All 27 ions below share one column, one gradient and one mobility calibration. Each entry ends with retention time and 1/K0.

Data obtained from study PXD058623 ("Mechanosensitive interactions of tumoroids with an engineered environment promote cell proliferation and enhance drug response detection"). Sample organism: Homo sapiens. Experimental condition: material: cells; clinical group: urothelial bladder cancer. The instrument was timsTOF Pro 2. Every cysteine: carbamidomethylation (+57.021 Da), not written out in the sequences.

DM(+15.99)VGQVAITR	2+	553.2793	15.8	0.835
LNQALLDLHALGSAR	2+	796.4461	31.6	1.092
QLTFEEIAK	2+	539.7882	27.3	0.855
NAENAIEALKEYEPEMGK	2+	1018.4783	32.6	1.184
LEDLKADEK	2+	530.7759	8.6	0.839
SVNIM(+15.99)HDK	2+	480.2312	6.1	0.782
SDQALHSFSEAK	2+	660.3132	12.4	0.935
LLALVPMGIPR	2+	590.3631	38.6	0.871
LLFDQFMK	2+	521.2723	37.4	0.836
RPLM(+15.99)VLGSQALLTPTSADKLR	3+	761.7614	29.3	1.016
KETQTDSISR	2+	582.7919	5.7	0.846
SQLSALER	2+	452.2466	15.8	0.762
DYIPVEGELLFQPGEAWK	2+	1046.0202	41.9	1.157
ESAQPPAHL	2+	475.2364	13.5	0.772
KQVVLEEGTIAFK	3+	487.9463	25.6	0.790
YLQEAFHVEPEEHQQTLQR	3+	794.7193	20.7	0.935
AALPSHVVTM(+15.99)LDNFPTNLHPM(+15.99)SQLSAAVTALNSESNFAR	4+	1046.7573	37.9	1.168
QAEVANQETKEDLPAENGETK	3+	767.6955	11.9	0.929
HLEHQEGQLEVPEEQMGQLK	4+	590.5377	21.5	0.863
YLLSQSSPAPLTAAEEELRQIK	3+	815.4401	37.8	1.059
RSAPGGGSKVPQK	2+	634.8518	5.1	0.883
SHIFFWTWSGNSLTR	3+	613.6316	37.7	0.801
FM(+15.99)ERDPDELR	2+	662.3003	12.1	0.903
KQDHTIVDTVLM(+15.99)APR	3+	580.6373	25.1	0.822
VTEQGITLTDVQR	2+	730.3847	22.5	0.965
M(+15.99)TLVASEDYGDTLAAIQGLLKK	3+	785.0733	41.4	1.008
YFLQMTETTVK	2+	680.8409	30.1	0.945